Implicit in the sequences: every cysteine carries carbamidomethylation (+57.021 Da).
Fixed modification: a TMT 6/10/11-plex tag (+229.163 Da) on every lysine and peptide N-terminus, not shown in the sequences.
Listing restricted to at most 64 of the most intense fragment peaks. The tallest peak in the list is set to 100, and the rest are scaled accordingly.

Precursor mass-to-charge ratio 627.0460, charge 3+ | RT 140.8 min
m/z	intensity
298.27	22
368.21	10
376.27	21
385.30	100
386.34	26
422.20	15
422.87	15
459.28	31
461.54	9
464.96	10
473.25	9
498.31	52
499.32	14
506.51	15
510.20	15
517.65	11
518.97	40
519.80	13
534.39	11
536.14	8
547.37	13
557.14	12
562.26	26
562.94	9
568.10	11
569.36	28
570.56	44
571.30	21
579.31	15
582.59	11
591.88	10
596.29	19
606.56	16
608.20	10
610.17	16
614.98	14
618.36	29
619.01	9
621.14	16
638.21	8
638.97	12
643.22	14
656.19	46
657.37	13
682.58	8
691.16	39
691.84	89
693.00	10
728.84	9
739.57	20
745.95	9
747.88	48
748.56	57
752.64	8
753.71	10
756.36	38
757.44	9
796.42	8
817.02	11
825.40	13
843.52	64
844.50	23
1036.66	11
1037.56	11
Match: AALSALSPAELGALPIR - 90%
Modifications: only the fixed ones; Formula: C82[13C]4H148N21[15N]O24; Calculated mass: 1878.1141 Da; Precursor mass error: +1.1 ppm; Backbone bonds with an ion: 9 of 16; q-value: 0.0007; Protein's organism: Paratrimastix pyriformis; Residues the ladder does not order: A1-A5, P8-A9, L11-G12, I16-R17
Peaks accounted for: y3-NH3 368.21, y3 385.30, y3 iso1 386.34, y4 498.31, y4 iso1 499.32, b9++ 506.51, y10++ 518.97, y5 569.36, b10++ 570.56, y12++ 619.01, p-H2O+++ 621.14, b12++ 656.19, b13-H2O++ 682.58, b13++ 691.84, y7 739.57, b14++ 747.88, b6 756.36, b6 iso1 757.44, b15++ 796.42, b7 843.52, b7 iso1 844.50, y10 1036.66

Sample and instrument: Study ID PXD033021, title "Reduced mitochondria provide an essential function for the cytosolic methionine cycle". The sample was prepared from Paratrimastix pyriformis. Differential centrifugation fractions (9 pellets plus cytosol); SP3 trypsin digestion; TMT10plex labelling; pooled and high-pH reversed-phase fractionated into 8 fractions; nanoLC on 50 cm EASY-Spray column, Orbitrap Fusion SPS-MS3. Sample conditions: material: cells; tmt channels: differential centrifugation subcellular fractions (LOPIT). Digestion was done with trypsin. Acquisition: CID on Orbitrap Fusion. Fragments were measured at unit resolution, so match them within 0.5 m/z.